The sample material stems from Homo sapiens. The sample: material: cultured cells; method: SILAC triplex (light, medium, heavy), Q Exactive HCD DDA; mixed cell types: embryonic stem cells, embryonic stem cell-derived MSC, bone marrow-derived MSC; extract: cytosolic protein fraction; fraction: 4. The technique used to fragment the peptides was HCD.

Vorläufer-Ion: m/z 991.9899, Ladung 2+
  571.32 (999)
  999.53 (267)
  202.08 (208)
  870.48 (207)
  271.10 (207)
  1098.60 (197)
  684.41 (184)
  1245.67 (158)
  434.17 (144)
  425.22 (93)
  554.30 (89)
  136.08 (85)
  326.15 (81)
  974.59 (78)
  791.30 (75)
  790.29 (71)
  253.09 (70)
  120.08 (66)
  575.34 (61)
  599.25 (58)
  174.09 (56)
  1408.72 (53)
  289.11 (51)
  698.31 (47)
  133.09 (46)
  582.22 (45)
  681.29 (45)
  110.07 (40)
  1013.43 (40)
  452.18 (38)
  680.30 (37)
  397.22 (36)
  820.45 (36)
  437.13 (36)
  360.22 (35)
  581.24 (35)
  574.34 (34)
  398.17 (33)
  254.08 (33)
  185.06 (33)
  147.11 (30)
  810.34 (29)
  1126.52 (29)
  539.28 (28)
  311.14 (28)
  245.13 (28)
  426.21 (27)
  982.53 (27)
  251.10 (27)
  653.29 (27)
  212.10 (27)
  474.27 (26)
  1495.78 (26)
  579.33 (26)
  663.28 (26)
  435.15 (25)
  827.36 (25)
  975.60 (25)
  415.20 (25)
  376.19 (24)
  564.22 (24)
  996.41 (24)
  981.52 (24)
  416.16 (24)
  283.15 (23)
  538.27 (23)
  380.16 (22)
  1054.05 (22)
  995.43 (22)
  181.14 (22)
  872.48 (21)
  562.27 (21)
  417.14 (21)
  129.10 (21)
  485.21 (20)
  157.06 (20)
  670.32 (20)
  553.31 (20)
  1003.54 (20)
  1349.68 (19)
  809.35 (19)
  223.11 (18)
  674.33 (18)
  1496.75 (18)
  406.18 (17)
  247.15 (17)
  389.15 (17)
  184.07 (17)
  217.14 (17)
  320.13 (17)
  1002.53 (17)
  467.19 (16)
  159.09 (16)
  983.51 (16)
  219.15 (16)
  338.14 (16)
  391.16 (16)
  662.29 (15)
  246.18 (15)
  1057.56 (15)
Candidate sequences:
1. [+43.0058]-N[+0.9840]KNSSYFVEWIPNNVK, probability 0.60
2. [+43.0058]-NKN[+0.9840]SSYFVEWIPNNVK, probability 0.20
3. [+43.0058]-NKNSSYFVEWIPNNVK selected as M+1, probability 0.10
Measured neutral mass: 1981.965 Da
Ions assigned under the best match: {"571.32": "y5", "999.53": "y8", "202.08": "internal NS", "870.48": "y7", "271.10": "internal NSS-H2O", "1098.60": "y9", "684.41": "y6", "1245.67": "y10", "425.22": "internal PNNV", "554.30": "y5-NH3", "136.08": "Imm-Y", "326.15": "internal PNN", "120.08": "Imm-F", "174.09": "internal NS-CO", "1408.72": "y11", "289.11": "internal NSS", "698.31": "b11-NH3++", "452.18": "internal NSSY", "397.22": "internal WIP", "360.22": "y3", "147.11": "y1", "311.14": "internal YF", "982.53": "y8-H2O isotope", "251.10": "internal SY", "212.10": "internal PN", "474.27": "y4", "415.20": "internal VEW", "376.19": "internal FVE", "981.52": "y8-H2O", "283.15": "internal YF-CO", "562.27": "internal FVEW", "129.10": "y1-H2O", "485.21": "internal SSYF", "223.11": "internal SY-CO", "247.15": "internal FV", "184.07": "internal NS-H2O", "320.13": "internal SSY-H2O", "159.09": "Imm-W", "219.15": "internal FV-CO", "338.14": "internal SSY", "246.18": "y2"}